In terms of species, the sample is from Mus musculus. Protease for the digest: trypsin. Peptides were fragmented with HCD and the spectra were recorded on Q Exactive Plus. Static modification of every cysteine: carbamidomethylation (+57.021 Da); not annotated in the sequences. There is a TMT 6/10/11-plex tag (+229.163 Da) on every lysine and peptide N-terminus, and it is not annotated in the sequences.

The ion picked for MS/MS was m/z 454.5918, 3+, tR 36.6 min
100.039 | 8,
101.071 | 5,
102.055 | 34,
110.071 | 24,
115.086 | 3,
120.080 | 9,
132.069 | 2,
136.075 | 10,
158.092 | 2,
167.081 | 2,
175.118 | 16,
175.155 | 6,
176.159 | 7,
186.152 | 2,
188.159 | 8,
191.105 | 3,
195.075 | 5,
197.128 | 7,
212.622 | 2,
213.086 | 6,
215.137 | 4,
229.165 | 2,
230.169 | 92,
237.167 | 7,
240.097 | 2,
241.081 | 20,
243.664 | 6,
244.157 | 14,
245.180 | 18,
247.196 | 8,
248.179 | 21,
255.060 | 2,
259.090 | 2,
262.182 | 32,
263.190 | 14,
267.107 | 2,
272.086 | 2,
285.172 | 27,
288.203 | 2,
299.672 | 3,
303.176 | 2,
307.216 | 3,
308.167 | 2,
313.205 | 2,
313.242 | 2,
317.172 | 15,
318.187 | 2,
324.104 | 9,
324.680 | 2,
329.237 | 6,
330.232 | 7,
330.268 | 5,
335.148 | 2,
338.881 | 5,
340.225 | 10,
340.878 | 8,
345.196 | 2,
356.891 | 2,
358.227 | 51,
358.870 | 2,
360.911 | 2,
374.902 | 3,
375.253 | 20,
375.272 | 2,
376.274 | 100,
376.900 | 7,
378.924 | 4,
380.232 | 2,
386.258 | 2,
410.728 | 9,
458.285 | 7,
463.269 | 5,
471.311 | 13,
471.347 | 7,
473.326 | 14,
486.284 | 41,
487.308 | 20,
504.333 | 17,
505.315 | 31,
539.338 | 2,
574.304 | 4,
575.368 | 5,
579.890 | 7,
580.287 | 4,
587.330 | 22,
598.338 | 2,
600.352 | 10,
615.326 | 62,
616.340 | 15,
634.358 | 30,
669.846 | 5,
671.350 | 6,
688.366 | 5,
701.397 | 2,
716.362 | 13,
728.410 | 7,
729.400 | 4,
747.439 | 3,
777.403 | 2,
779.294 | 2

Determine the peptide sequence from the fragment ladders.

The precursor appears at m/z 454.5918 with charge 3+; its neutral mass is 1360.754 Da.

y series, C-terminal residue first, counted from water plus a proton (19.018):
y1 376.274: +357.256 = K(+229.16)
y2 505.315: +129.041 = E
y3 634.358: +129.043 = E
y4 747.439: +113.081 = L/I
The whole peptide (MH+) lies 614.32 above the last y ion, matching an unread stretch

b series, read from the N-terminus, beginning at a proton (1.007):
b1 358.227: +357.220 = Q with the terminal +229.16
b2 486.284: +128.057 = Q
b3 615.326: +129.042 = E
b4 728.410: +113.084 = L/I
What is left from the last b ion to MH+ less water: 615.34 = an unread stretch

The spectrum matches QQEIEEK, whose calculated mass is 1360.760 Da. The masses do not tell L from I, so that choice is not read from the ladders.

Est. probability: 95%
Peak labels:
101.071  immonium Q
102.055  immonium E
230.169  intact tag
244.157  y2-H2O^2+
330.232  a1
358.227  b1
376.274  y1
458.285  a2
486.284  b2
487.308  y2-H2O
505.315  y2
587.330  a3
615.326  b3
634.358  y3
728.410  b4
747.439  y4